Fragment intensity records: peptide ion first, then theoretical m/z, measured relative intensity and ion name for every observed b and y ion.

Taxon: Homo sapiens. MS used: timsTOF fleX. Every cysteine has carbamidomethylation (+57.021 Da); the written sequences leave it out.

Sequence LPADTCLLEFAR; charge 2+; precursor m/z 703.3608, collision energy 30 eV
1231.603;527 = b11 | 1195.578;999 = y10 | 1124.541;416 = y9 | 908.466;768 = y7 | 771.371;740 = b7 | 748.435;500 = y6 |
658.286;333 = b6 | 635.351;490 = y5 | 246.156;120 = y2

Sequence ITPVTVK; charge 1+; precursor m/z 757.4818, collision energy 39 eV
644.398;328 = y6 | 611.376;699 = b6 | 543.350;999 = y5 | 347.229;714 = y3 | 246.181;942 = y2

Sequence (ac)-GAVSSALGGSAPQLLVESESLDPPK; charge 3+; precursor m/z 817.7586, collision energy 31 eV
1048.050;999 = y21^2+ | 1004.534;643 = y20^2+ | 969.015;547 = y19^2+ | 900.442;363 = b11 | 742.373;349 = b9 | 515.246;370 = b6 |
444.209;342 = b5 | 357.177;883 = b4

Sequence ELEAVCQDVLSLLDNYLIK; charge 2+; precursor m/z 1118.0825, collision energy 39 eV
1693.883;117 = y14 | 1585.778;272 = b14 | 1244.583;688 = b11 | 1191.698;415 = y10 | 1157.551;973 = b10 | 1078.614;791 = y9 |
1044.467;402 = b9 | 878.498;700 = y7 | 830.371;246 = b7 | 765.414;661 = y6 | 702.313;467 = b6 | 650.387;999 = y5 |
542.282;700 = b5 | 536.344;869 = y4 | 443.214;480 = b4 | 372.177;921 = b3

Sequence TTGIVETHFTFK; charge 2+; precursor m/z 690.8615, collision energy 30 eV
1279.668;230 = y11 | 1234.610;182 = b11 | 1178.620;394 = y10 | 1121.599;375 = y9 | 1087.542;285 = b10 | 1008.515;563 = y8 |
986.494;133 = b9 | 909.446;999 = y7 | 839.426;418 = b8 | 780.404;739 = y6 | 702.367;248 = b7 | 679.356;369 = y5 |
601.319;327 = b6 | 542.297;539 = y4 | 472.277;254 = b5 | 373.208;454 = b4 | 294.181;297 = y2 | 203.103;291 = b2

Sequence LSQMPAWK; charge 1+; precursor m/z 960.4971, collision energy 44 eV
814.392;280 = b7 | 632.323;474 = y5 | 557.275;431 = b5 | 501.282;999 = y4 | 460.222;302 = b4 | 329.182;639 = b3